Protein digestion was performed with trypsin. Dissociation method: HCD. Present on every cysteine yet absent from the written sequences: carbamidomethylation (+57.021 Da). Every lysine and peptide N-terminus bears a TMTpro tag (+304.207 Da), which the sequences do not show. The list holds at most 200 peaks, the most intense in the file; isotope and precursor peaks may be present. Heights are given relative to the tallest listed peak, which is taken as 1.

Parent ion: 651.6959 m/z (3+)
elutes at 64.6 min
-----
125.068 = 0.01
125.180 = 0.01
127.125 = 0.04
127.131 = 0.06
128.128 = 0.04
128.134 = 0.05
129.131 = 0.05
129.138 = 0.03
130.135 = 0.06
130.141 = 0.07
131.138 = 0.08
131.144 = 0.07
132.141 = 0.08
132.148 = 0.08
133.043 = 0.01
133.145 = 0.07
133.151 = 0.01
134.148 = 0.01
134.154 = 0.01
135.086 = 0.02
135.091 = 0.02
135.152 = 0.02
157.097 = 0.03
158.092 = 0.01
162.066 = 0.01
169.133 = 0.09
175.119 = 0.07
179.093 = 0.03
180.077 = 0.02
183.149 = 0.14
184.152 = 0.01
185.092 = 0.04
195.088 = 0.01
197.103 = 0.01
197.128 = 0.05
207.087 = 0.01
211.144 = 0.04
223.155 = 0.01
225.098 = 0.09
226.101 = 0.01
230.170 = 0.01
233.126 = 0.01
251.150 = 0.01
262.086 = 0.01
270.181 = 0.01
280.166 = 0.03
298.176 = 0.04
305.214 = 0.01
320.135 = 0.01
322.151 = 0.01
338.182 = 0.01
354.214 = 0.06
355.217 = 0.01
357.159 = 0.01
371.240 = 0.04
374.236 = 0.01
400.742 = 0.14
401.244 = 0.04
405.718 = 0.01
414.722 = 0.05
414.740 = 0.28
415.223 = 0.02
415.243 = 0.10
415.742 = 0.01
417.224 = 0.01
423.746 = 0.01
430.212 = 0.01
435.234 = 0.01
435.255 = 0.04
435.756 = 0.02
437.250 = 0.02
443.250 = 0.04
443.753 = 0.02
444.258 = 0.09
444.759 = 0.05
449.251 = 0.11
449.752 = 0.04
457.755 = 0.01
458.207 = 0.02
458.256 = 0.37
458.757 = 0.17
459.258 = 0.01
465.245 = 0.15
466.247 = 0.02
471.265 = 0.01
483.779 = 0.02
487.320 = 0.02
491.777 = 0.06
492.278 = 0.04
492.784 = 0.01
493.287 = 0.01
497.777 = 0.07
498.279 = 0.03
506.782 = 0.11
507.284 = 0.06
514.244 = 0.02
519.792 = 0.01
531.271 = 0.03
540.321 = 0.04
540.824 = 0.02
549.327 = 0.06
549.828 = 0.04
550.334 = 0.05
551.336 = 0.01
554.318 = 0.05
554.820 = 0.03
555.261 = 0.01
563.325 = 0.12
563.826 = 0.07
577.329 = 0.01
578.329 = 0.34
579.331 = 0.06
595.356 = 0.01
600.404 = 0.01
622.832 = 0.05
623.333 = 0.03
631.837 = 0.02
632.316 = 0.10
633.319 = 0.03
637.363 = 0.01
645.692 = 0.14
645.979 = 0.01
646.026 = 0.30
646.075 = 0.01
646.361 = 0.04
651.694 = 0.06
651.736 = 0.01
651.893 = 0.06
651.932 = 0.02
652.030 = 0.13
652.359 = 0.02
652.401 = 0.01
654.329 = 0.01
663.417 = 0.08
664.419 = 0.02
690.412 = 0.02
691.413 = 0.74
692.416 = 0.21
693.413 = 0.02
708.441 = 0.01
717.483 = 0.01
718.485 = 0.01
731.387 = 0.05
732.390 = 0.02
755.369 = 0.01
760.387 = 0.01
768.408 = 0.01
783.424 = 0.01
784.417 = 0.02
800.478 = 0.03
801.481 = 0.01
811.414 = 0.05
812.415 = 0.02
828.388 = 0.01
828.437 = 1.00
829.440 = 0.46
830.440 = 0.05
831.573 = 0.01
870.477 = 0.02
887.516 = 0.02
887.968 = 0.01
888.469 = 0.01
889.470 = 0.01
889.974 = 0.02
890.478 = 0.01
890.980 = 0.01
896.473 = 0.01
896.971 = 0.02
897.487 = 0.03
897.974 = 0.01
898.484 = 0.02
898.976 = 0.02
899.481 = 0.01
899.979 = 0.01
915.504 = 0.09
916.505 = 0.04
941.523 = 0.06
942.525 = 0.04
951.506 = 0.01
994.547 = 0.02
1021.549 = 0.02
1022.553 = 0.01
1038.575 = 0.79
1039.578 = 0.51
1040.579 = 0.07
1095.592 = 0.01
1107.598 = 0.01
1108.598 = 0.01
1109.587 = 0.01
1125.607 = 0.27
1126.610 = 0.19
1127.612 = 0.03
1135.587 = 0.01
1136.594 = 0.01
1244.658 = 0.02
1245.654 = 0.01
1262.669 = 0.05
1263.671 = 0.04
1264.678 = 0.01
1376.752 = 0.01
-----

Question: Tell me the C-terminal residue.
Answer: Arginine, written R.

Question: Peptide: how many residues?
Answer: Residues: 14.

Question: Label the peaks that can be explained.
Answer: y1 +R (175.119); y3 +PV (371.240); y4 +C (531.271); y5 +T (632.316); y6 +V (731.387); y7 +P (828.437); y7++ (414.722); y8 +I (941.523); y8++ (471.265); y9 +P (1038.575); y9++ (519.792); y10 +S (1125.607); y11 +H (1262.669); y11++ (631.837); y12+++ +L (459.258); b1 +C (465.245); b2 +L (578.329); b3 +L (691.413); b4++ +H (414.740); b5 +S (915.504); b5++ (458.256); b6++ +P (506.782); b7++ +I (563.325); y1-NH3 (158.092); y3-NH3 (354.214); y4-NH3 (514.244); y7-NH3 (811.414); y7-H2O++ (405.718); y9-NH3 (1021.549); y10-H2O (1107.598); y11-H2O (1244.658); y11-H2O++ (622.832); b5-H2O (897.487); b5-H2O++ (449.251); b6-H2O (994.547); b6-H2O++ (497.777); b7-H2O++ (554.318); a1 (437.250); a3 (663.417); precursor-H2O+++ (645.692); precursor-NH3+++ (646.026); precursor+++ (651.694); SP-CO internal (157.097); PV-CO internal (169.133); PI-CO internal (183.149); SP internal (185.092); HS-CO internal (197.103); PV internal (197.128); HS-H2O internal (207.087); PI internal (211.144); LH-CO internal (223.155); HS internal (225.098); LH internal (251.150); TC internal (262.086); SPI-H2O internal (280.166); SPI internal (298.176); HSP internal (322.151); LHS internal (338.182); CPV internal (357.159); LHSP internal (435.234); PVTC internal (458.207); PVTCP internal (555.261); PVTCPV internal (654.329); immonium C(cam) (133.043); whole tag (305.214); reporter (127.125); reporter (127.131); reporter (128.128); reporter (128.134); reporter (129.131); reporter (129.138); reporter (130.135); reporter (130.141); reporter (131.138); reporter (131.144); reporter (132.141); reporter (132.148); reporter (133.145); reporter (133.151); reporter (134.148); reporter (134.154); reporter (135.152); PI-CO internal M+1 (184.152); HS internal M+1 (226.101); y3-NH3 M+1 (355.217); y7++ M+1 (415.223); b4++ M+1 (415.243); b4++ M+2 (415.742); b5-H2O++ M+1 (449.752); b5++ M+1 (458.757); b1 M+1 (466.247); b6-H2O++ M+1 (498.279); b6++ M+1 (507.284); b7-H2O++ M+1 (554.820); b7++ M+1 (563.826); b2 M+1 (579.331); y11-H2O++ M+1 (623.333); y5 M+1 (633.319); precursor-NH3+++ M+1 (646.361); a3 M+1 (664.419); b3 M+1 (692.416); b3 M+2 (693.413); y6 M+1 (732.390); y7-NH3 M+1 (812.415); y7 M+1 (829.440); y7 M+2 (830.440); b5-H2O M+1 (898.484); b5-H2O M+2 (899.481); b5 M+1 (916.505); y8 M+1 (942.525); y9-NH3 M+1 (1022.553); y9 M+1 (1039.578); y9 M+2 (1040.579); y10-H2O M+1 (1108.598); y10 M+1 (1126.610); y10 M+2 (1127.612); y11-H2O M+1 (1245.654); y11 M+1 (1263.671); y11 M+2 (1264.678)

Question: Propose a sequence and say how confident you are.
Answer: CLLHSPIPVTCPVR, probability 99%